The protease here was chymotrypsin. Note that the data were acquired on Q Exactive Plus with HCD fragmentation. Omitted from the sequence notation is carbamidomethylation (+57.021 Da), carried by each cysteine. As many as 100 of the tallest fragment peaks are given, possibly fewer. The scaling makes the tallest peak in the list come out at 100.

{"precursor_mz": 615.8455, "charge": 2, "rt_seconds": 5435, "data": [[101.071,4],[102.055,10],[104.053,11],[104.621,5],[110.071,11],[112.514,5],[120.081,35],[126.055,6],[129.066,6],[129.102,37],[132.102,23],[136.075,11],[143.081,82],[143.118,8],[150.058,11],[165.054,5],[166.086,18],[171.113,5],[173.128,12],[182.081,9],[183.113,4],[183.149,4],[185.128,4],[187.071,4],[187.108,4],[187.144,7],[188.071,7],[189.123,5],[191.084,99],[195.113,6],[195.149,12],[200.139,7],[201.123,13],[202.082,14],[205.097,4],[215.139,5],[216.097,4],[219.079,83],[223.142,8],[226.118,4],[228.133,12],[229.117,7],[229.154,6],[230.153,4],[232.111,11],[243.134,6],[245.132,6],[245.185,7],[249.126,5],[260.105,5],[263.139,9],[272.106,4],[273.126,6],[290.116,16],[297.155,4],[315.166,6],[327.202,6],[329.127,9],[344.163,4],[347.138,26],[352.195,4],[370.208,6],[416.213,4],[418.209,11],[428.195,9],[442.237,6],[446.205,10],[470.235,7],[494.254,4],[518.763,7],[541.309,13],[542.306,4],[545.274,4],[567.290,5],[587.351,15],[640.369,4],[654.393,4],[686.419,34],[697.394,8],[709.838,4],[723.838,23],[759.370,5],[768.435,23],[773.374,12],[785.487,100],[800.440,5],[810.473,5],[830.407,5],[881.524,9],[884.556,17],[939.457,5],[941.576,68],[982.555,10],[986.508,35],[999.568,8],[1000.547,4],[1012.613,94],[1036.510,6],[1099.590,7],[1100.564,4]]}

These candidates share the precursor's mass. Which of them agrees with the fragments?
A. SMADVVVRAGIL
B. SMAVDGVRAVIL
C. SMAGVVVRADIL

C, peptide SMAGVVVRADIL. Match counts for b and y ions: 8 for A, 8 for B and 16 for C.

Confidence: very high, 99%
Explained peaks: 785.487 [y7]; 191.084 [a2]; 1012.613 [y10]; 219.079 [b2]; 941.576 [y9]; 986.508 [b10]; 686.419 [y6]; 347.138 [b4]; 132.102 [y1]; 884.556 [y8]; 290.116 [b3]; 587.351 [y5]; 201.123 [DI-CO internal]; 228.133 [AGV internal]; 104.053 [Imm-M]; 418.209 [a5]; 446.205 [b5]; 329.127 [b4-H2O]; 428.195 [b5-H2O]; 245.185 [y2]; 229.117 [DI internal]; 1099.590 [b11]; 327.202 [AGVV internal]; 129.066 [AG internal]; 442.237 [VRAD internal]; 260.105 [MAG internal]; 800.440 [b8]; 101.071 [AG-CO internal]; 545.274 [b6]; 272.106 [b3-H2O]; 187.071 [AD internal]